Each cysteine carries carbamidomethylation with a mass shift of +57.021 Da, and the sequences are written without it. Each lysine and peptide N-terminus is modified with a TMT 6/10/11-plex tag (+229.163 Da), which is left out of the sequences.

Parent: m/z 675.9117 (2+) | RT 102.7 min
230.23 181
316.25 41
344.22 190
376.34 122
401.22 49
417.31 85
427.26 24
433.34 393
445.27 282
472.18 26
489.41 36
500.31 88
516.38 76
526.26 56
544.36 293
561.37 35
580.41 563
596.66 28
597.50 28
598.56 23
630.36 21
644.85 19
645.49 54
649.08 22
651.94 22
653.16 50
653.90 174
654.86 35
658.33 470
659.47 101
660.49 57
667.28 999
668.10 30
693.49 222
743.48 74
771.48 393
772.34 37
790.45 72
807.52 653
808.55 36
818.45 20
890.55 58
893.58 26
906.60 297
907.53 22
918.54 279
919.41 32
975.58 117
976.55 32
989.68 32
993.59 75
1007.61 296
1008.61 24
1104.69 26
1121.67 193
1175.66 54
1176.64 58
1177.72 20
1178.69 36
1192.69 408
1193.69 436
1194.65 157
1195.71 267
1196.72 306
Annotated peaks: 376.34 is y1+ +K | 433.34 is y2+ +G | 580.41 is y3+ +F | 693.49 is y4+ +L | 807.52 is y5+ +N | 906.60 is y6+ +V | 1007.61 is y7+ +T | 344.22 is b1+ +N | 445.27 is b2+ +T | 544.36 is b3+ +V | 658.33 is b4+ +N | 771.48 is b5+ +L | 918.54 is b6+ +F | 975.58 is b7+ +G | 790.45 is y5-NH3+ | 989.68 is y7-H2O+ | 427.26 is b2-H2O+ | 526.26 is b3-H2O+ | 316.25 is a1+ | 417.31 is a2+ | 516.38 is a3+ | 630.36 is a4+ | 743.48 is a5+ | 890.55 is a6+ | 667.28 is precursor-H2O++ | 659.47 is b4+ isotope | 772.34 is b5+ isotope | 808.55 is y5+ isotope | 907.53 is y6+ isotope | 919.41 is b6+ isotope | 976.55 is b7+ isotope | 1008.61 is y7+ isotope
Interpretation: NTVNLFGK
Confidence: 99%
Modifications: only the fixed ones
Calculated mass: 1349.8073 Da
Explained intensity: 68%
Bond coverage: 7 of 7
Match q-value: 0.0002
Protein: Nuclear factor NF-kappa-B p105 subunit (NFKB1, P19838)
Neutral mass: 1349.809 Da

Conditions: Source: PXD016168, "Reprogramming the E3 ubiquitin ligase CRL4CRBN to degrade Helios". Sample origin: Homo sapiens. The sample: run type: fraction series; strain: Jurkat; material: cells; health: T-cell acute lymphoblastic leukemia cell line; time: 4 hours; tmt channels: vehicle (DMSO) x3, ALV1 1 µM, ALV2 1 µM; fraction: 7. The peptides result from digestion with trypsin. Fragmentation: CID; instrument: Orbitrap Fusion Lumos. Fragment m/z values are accurate only to about 0.5.